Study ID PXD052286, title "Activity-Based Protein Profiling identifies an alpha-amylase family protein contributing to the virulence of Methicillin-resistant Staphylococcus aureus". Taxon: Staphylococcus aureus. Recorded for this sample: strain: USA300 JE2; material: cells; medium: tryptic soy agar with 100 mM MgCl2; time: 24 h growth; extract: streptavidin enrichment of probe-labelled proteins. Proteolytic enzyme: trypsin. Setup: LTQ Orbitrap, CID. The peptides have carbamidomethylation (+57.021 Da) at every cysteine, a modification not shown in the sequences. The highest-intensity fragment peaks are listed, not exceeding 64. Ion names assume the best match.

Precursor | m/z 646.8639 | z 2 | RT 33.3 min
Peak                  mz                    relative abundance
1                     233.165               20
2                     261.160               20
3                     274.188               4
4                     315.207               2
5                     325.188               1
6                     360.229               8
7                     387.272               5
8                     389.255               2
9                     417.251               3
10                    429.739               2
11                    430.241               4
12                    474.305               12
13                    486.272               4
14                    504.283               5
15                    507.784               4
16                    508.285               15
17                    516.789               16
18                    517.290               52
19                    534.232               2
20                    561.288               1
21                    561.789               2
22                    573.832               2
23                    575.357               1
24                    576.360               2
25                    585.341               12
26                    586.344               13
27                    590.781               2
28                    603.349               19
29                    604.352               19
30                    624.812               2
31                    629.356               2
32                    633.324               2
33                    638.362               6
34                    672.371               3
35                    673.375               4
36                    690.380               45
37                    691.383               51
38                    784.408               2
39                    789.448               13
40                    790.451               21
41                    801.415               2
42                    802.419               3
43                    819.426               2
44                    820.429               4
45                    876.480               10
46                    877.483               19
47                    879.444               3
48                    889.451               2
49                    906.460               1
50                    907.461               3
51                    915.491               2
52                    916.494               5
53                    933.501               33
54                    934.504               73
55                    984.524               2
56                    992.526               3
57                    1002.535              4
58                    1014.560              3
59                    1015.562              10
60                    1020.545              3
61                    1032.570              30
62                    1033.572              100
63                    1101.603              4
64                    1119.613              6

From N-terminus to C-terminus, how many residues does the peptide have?
The peptide has 12 residues.

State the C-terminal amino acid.
The residue is arginine (R).

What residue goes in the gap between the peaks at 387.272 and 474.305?
The distance between the peaks is 87.033, which fits the residue mass of serine (S), 87.032.

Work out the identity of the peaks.
274.188 -> y2 | 387.272 -> y3 | 474.305 -> y4 | 789.448 -> y7 | 876.480 -> y8 | 933.501 -> y9 | 1032.570 -> y10 | 516.789 -> y10++ | 261.160 -> b2 | 360.229 -> b3 | 417.251 -> b4 | 504.283 -> b5 | 603.349 -> b6 | 690.380 -> b7 | 819.426 -> b8 | 906.460 -> b9 | 429.739 -> y8-H2O++ | 915.491 -> y9-H2O | 1014.560 -> y10-H2O | 507.784 -> y10-H2O++ | 486.272 -> b5-H2O | 585.341 -> b6-H2O | 672.371 -> b7-H2O | 801.415 -> b8-H2O | 233.165 -> a2 | 389.255 -> a4 | 575.357 -> a6

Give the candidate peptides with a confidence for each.
1. FIVGSVSESIVR - 99%